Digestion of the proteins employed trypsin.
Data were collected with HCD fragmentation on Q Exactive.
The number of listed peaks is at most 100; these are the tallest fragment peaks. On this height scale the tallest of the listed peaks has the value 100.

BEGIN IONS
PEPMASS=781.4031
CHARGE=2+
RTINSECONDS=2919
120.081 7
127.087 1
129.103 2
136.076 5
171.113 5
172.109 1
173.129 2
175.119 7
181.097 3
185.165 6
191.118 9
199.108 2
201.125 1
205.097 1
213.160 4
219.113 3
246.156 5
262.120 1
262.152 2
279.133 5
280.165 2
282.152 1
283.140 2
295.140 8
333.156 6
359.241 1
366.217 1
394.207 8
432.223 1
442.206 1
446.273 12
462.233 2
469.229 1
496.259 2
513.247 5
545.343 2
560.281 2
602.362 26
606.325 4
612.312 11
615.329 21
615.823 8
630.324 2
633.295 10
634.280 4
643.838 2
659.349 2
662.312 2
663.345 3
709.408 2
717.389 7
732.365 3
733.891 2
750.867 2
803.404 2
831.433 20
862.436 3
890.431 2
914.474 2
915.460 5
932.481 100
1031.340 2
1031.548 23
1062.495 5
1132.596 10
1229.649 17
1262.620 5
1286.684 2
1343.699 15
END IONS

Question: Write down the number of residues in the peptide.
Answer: It has 16 residues.

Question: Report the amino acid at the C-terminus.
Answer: R (arginine).

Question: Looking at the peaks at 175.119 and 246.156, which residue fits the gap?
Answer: The match is alanine (A): gap 71.037, residue mass 71.037.

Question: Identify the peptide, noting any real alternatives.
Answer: AFGGPTVTNDGVSIAR (secure, 99%)

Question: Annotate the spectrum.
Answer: 175.12 -> y1, 246.16 -> y2, 359.24 -> y3, 446.27 -> y4, 545.34 -> y5, 602.36 -> y6, 717.39 -> y7, 831.43 -> y8, 932.48 -> y9, 1031.55 -> y10, 1132.60 -> y11, 1229.65 -> y12, 615.33 -> y12++, 643.84 -> y13++, 1343.70 -> y14, 219.11 -> b2, 333.16 -> b4, 630.32 -> b7, 914.47 -> y9-H2O, 915.46 -> y9-NH3, 606.33 -> y12-H2O++, 663.35 -> y14-H2O++, 513.25 -> b6-H2O, 612.31 -> b7-H2O, 191.12 -> a2, 171.11 -> int PT-CO, 173.13 -> int TV-CO, 181.10 -> int PT-H2O, 199.11 -> int PT, 201.13 -> int TV, 205.10 -> int FG, 262.12 -> int FGG, 120.08 -> imm F

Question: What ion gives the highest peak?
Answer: mz=932.481; ion=y9; description=the last 9 residues (TNDGVSIAR), charge 1+

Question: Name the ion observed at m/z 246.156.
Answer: Identity of m/z 246.156: y2 - the last 2 residues (AR), charge 1+.

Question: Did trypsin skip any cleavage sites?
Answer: None present.

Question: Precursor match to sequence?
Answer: theoretical_mz=781.4021; error=+1.3 ppm.